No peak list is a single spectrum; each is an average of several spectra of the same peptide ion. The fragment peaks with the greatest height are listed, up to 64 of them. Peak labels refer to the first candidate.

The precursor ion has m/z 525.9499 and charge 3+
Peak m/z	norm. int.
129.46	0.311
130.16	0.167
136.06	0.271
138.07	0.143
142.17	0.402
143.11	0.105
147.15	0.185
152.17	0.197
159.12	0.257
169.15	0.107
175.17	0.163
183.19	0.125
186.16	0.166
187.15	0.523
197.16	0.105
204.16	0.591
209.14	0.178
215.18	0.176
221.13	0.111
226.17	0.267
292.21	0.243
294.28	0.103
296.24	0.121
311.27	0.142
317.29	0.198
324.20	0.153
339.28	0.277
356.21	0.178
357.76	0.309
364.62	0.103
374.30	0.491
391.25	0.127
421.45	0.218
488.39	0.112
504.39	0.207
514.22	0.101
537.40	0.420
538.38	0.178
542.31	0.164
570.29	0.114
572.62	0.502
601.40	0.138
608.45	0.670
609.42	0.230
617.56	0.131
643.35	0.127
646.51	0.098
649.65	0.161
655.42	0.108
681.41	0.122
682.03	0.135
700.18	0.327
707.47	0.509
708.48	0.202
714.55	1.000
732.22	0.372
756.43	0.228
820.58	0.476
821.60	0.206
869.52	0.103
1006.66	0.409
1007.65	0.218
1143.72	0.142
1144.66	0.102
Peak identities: 130.16: y1-NH3; 136.06: Imm-Y; 147.15: y1; 159.12: Imm-W; 186.16: y2-H2O; 187.15: a2 or y2-NH3; 197.16: b2-H2O; 204.16: y2; 215.18: b2; 317.29: y3; 374.30: y4; 537.40: y5; 538.38: y5 M+1; 542.31: a5; 570.29: b5; 572.62: y10 2+; 608.45: y6; 609.42: y6 M+1; 681.41: y12 2+; 707.47: y7; 708.48: y7 M+1; 732.22: y13 2+; 756.43: b6; 820.58: y8; 821.60: y8 M+1; 869.52: b7; 1006.66: y9; 1007.65: y9 M+1; 1143.72: y10; 1144.66: y10 M+1
Possible peptides:
1) LTAM(+15.99)HWLVAYGLGK 0.99
Modifications: oxidation on M4
Chemical formula: C74H114N18O18S
Theoretical neutral mass: 1574.8279 Da
Matched intensity: 56%

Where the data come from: The material is from Zea mays. The spectra were recorded with HCD fragmentation. MS2 resolution: low (0.5 m/z tolerance).